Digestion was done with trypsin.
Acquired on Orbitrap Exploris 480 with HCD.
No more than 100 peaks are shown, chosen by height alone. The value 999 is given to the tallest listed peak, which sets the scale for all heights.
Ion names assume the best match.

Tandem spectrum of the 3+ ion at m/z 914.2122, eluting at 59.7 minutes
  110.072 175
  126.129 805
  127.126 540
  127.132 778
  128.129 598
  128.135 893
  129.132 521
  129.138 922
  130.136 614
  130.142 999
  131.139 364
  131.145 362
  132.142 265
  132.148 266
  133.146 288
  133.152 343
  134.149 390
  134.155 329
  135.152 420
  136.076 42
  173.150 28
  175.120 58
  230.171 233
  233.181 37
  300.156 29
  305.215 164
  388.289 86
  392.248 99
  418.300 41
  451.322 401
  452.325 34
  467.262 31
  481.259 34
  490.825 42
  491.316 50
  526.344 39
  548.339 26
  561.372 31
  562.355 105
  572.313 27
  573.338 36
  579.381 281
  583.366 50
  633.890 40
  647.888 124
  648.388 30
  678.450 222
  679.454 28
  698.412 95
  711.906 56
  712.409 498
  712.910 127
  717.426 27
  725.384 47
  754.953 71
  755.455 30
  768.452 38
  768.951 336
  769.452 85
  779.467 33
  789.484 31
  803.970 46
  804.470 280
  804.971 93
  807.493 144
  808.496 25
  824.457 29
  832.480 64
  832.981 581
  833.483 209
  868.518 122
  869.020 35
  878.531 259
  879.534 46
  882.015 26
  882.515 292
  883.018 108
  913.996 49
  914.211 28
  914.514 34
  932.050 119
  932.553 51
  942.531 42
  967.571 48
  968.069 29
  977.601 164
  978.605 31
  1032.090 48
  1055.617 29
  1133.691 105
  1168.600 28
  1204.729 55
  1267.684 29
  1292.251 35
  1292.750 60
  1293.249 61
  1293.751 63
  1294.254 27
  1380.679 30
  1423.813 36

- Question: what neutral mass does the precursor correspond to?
  It is 2739.615 Da, since (m/z − 1.00728) × 3 gives that value.

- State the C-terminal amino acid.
  K, that is, lysine.

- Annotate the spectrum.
  reporter ion = 130.14 | reporter ion = 129.14 | reporter ion = 128.14 | reporter ion = 126.13 | reporter ion = 127.13 | reporter ion = 130.14 | reporter ion = 128.13 | b11^2 = 832.98 | reporter ion = 127.13 | reporter ion = 129.13 | b8^2 = 712.41 | reporter ion = 135.15 | y1 = 451.32 | reporter ion = 134.15 | reporter ion = 131.14 | reporter ion = 131.15 | reporter ion = 133.15 | b9^2 = 768.95 | reporter ion = 134.16 | b12^2 = 882.52 | reporter ion = 133.15 | y2 = 579.38 | b10^2 = 804.47 | reporter ion = 132.15 | reporter ion = 132.14 | y5 = 878.53 | y3 = 678.45 | b11^2 M+1 = 833.48 | tag ion = 305.22 | y6 = 977.60 | y4 = 807.49 | b8^2 M+1 = 712.91 | b7^2 = 647.89 | b13^2 = 932.05 | b12^2 M+1 = 883.02 | y2-NH3 = 562.36 | y8 = 1133.69 | b1 = 392.25 | b10^2 M+1 = 804.97 | b9^2 M+1 = 769.45 | y9 = 1204.73 | b13^2 M+1 = 932.55 | b6^2 = 583.37 | b2 = 491.32 | b14^2 = 967.57 | b15^2 = 1032.09 | y5 M+1 = 879.53 | b4^2 = 490.83 | b5^2 = 526.34 | b8 = 1423.81 | y1 M+1 = 452.33 | y2-H2O = 561.37 | y6 M+1 = 978.61 | y4-H2O = 789.48 | b7^2 M+1 = 648.39 | b14^2 M+1 = 968.07 | internal VAE = 300.16 | parent^3 = 914.21 | y3 M+1 = 679.45 | b3 = 548.34 | y4 M+1 = 808.50

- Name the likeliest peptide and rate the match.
  [TMTpro]-SVGK[TMTpro]ANEELAGVVAEVQK[TMTpro]
Reliability: very high